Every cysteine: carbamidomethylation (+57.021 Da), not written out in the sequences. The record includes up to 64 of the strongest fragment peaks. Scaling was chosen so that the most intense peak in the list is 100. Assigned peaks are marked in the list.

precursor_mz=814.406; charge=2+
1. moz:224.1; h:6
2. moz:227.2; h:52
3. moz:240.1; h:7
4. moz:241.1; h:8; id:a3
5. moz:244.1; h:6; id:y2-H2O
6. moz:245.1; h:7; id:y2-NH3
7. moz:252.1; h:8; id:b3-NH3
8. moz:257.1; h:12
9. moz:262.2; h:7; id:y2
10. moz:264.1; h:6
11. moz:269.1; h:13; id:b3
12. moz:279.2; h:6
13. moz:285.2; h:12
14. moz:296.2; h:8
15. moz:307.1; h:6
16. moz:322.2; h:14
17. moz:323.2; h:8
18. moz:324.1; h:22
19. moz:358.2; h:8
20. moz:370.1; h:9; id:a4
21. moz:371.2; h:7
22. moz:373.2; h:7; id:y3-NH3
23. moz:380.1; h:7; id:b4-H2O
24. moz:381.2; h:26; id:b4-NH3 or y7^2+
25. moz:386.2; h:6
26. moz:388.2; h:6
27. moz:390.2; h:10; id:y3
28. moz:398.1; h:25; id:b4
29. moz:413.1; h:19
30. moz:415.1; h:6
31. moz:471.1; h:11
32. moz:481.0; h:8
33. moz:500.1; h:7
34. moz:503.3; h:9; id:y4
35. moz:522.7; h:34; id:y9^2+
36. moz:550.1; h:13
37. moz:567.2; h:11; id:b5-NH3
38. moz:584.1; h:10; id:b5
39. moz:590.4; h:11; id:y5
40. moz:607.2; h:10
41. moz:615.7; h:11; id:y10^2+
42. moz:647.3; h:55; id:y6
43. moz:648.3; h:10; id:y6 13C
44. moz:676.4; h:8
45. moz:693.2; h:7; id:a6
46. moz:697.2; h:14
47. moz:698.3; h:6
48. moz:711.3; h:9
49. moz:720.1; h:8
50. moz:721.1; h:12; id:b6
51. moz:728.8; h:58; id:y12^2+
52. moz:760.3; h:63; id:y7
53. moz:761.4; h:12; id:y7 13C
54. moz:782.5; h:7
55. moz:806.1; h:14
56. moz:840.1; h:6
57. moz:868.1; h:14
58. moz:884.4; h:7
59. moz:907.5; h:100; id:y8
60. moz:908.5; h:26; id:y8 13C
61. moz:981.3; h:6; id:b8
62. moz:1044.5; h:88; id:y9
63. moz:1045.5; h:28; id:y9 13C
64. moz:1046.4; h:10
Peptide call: GNPEWHFIGSLQSR
Chance of being right: 0.99
Modified residues: none
Chemical formula: C73H106N22O21
Theoretical neutral mass: 1626.7903 Da
Share of listed intensity explained: 65%
Cleavages seen: 11 of 13
Protein match: Pyridoxal phosphate homeostasis protein (ylmE, O31727)
Protein positions: 70-83
Species: Bacillus subtilis
Observed mass: 1626.797 Da
Order not shown by the fragments: G1-N2, S13-R14

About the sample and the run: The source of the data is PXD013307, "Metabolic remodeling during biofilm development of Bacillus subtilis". The biological material was derived from Bacillus subtilis subsp. subtilis NCIB 3610 = ATCC 6051 = DSM 10. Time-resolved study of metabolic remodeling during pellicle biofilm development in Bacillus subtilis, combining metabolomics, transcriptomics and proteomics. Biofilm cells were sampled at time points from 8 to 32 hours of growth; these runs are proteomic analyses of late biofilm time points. Conditions of this sample: strain: NCIB 3610; material: pellicle biofilm cells; time: 28 h. The proteins had been digested by trypsin. Fragmented using HCD. Fragment m/z values are accurate only to about 0.5.